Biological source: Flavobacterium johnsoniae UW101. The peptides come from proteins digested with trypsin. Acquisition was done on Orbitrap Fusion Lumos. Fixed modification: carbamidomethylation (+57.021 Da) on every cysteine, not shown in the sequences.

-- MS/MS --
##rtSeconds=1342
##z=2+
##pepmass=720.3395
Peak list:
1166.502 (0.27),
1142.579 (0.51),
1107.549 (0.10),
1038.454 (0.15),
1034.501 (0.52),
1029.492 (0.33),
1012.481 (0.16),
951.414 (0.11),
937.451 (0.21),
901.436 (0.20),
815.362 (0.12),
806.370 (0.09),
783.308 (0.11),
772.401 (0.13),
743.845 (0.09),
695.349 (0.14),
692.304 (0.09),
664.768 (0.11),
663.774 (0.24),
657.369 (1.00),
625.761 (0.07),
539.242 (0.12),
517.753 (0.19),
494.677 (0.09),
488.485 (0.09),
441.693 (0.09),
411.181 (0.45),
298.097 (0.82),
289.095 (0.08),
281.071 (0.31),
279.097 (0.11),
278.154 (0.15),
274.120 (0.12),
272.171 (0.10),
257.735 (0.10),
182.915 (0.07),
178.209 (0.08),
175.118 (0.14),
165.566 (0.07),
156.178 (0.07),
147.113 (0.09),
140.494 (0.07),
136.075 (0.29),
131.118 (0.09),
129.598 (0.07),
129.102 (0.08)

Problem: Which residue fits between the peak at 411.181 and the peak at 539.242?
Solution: Gap of 128.061 observed, consistent with residue mass 128.059 for glutamine (Q).

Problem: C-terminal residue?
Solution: R, that is, arginine.

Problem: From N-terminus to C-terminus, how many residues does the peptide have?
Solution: It contains 12 residues.

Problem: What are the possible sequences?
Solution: CHLQEDPSNAIR
Certainty: near certain

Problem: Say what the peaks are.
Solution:
* 175.118 = y1
* 298.097 = b2
* 411.181 = b3
* 539.242 = b4
* 657.369 = y6
* 772.401 = y7
* 783.308 = b6
* 901.436 = y8
* 1012.481 = y9-NH3
* 1029.492 = y9
* 1142.579 = y10

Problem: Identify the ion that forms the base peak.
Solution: m/z 657.369 represents y6, namely the last 6 residues (PSNAIR), charge 1+.